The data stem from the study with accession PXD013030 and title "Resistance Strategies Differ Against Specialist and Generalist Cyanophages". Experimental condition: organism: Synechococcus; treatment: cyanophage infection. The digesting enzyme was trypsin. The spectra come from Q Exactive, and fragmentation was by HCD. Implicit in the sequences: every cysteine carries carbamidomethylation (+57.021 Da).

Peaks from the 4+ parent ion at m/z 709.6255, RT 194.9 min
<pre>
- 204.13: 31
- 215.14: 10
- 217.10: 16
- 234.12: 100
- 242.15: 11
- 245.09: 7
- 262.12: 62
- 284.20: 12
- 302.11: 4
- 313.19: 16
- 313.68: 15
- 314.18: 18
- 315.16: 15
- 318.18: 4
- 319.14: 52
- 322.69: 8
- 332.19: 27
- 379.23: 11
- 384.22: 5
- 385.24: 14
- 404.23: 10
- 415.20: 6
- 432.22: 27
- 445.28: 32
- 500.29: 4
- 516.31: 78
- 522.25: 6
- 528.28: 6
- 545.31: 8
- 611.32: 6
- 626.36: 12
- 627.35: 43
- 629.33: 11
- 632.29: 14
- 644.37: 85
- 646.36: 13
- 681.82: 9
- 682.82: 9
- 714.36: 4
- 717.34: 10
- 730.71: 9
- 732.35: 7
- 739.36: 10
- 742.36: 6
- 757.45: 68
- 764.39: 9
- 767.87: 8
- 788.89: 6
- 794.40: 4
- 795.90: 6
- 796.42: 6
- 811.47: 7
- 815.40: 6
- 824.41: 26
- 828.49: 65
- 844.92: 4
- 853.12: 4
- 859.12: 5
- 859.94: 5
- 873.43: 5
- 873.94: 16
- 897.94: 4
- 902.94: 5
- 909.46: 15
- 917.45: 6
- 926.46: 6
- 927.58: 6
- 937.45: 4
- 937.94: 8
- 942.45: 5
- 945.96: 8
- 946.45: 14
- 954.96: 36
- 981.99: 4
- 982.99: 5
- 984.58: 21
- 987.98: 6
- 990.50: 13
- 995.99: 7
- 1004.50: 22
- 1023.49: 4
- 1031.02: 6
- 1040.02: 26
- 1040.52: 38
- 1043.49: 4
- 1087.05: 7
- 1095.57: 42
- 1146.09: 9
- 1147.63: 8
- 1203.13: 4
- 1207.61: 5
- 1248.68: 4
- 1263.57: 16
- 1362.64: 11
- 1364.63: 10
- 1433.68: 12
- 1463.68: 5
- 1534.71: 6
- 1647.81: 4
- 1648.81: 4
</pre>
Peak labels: 204.13: y2 +GK, 332.19: y3 +Q, 445.28: y4 +L, 516.31: y5 +A, 644.37: y6 +Q, 322.69: y6²⁺, 757.45: y7 +L, 379.23: y7²⁺, 828.49: y8 +A, 984.58: y10 +GV, 1248.68: y12 +TY, 990.50: y18²⁺, 1095.57: y20²⁺ +PI, 730.71: y20³⁺, 1146.09: y21²⁺ +T, 764.39: y21³⁺, 262.12: b2 +NF, 319.14: b3 +G, 432.22: b4 +L, 545.31: b5 +L, 794.40: b14²⁺, 844.92: b15²⁺ +T, 926.46: b16²⁺ +Y, 954.96: b17²⁺ +G, 1004.50: b18²⁺ +V, 1040.02: b19²⁺ +A, 314.18: y3-H2O, 315.16: y3-NH3, 627.35: y6-NH3, 811.47: y8-NH3, 981.99: y18-NH3²⁺, 1087.05: y20-NH3²⁺, 245.09: b2-NH3, 302.11: b3-NH3, 415.20: b4-NH3, 528.28: b5-NH3, 629.33: b6-NH3, 917.45: b16-H2O²⁺, 945.96: b17-H2O²⁺, 946.45: b17-NH3²⁺, 995.99: b18-NH3²⁺, 234.12: a2, 404.23: a4, 215.14: LT internal, 242.15: LQ internal, 284.20: GLL internal, 313.19: ALQ internal, 318.18: FGL internal, 384.22: ALQA internal, 385.24: GLLT internal, 742.36: PIEQHH internal, 1040.52: b19²⁺ M+1
Assignment: NFGLLTPIEQHHAETYGVALQALQGK
Match probability: 99%
Alternative assignments: none found
Formula: C128H199N35O38
Calculated mass: 2834.4715 Da
Share of listed intensity explained: 75%
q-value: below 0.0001
Measured neutral mass: 2834.473 Da